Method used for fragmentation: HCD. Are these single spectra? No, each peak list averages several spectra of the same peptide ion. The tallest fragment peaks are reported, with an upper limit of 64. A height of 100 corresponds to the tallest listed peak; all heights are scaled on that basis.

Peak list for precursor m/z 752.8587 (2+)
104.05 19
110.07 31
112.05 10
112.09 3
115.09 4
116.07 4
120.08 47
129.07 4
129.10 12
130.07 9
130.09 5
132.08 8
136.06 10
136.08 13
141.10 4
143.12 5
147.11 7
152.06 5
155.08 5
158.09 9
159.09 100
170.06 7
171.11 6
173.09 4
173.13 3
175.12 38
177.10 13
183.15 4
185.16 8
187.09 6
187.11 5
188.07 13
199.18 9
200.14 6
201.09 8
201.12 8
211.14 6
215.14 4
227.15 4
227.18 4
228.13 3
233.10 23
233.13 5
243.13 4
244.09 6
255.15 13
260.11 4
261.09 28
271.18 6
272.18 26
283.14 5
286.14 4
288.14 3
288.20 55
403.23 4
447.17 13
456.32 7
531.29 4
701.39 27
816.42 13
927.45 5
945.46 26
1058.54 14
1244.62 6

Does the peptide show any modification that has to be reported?
No, nothing to report.

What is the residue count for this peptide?
Length: 12 residues.

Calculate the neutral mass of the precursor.
That works out to 1503.703 Da: (m/z − 1.00728) × 2.

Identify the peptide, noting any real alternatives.
* MEWIEDGLQDLR	99%

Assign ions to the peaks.
159.09: immonium W
288.20: y2
175.12: y1
261.09: b2
701.39: y6
945.46: y8
233.10: a2
104.05: immonium M
1058.54: y9
816.42: y7
447.17: b3
158.09: y1-NH3
244.09: int(QD)
171.11: int(GL)
1244.62: y10
271.18: y2-NH3
143.12: int(GL-CO)
927.45: y8-H2O
403.23: y3
215.14: int(IE-CO)
243.13: int(IE)
286.14: int(DGL)
531.29: y4
112.09: immonium R-NH3

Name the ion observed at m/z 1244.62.
m/z 1244.62 = y10; the last 10 residues (WIEDGLQDLR), charge 1+.